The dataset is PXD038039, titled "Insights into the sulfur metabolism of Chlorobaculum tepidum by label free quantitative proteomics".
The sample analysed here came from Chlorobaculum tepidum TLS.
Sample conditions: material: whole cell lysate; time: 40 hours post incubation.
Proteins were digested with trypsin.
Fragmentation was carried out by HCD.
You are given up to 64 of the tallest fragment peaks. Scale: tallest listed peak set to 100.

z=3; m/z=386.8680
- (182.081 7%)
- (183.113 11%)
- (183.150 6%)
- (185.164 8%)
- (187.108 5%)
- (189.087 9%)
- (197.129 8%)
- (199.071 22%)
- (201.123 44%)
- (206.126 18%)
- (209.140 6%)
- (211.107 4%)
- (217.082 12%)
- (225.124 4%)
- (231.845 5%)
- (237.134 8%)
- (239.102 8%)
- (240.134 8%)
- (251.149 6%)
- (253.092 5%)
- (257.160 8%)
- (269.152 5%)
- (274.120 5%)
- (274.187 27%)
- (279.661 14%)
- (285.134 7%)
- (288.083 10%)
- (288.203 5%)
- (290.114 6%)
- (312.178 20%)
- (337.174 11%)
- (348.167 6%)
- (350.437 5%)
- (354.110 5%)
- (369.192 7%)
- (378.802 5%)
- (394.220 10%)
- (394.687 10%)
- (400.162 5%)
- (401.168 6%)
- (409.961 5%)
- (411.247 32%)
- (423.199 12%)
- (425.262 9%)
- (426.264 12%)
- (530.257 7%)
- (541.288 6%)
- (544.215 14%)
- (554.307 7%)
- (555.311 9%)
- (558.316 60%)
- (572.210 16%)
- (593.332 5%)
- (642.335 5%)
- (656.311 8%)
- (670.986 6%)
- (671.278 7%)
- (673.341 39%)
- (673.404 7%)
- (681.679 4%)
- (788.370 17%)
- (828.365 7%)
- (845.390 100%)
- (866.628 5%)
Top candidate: LSLGDDFHVR (99%)
PTMs: none | Monoisotopic mass: 1157.5829 Da | Share of listed intensity explained: 61% | Bonds covered: 7 of 9 | Protein's organism: Chlorobaculum tepidum | Precursor neutral mass: 1157.582 Da
Identified fragments:
183.113 b2-H2O
201.123 b2
206.126 y3++
209.140 internal-HV-CO
237.134 internal-HV
257.160 y2-NH3
274.187 y2
279.661 y4++
285.134 internal-FH
288.083 internal-GDD
337.174 y5++
394.220 y3-NH3
394.687 y6++
400.162 internal-DFH
401.168 internal-LGDD
411.247 y3
423.199 y7++
541.288 y4-NH3
558.316 y4
656.311 y5-NH3
673.341 y5
788.370 y6
828.365 y7-NH3
845.390 y7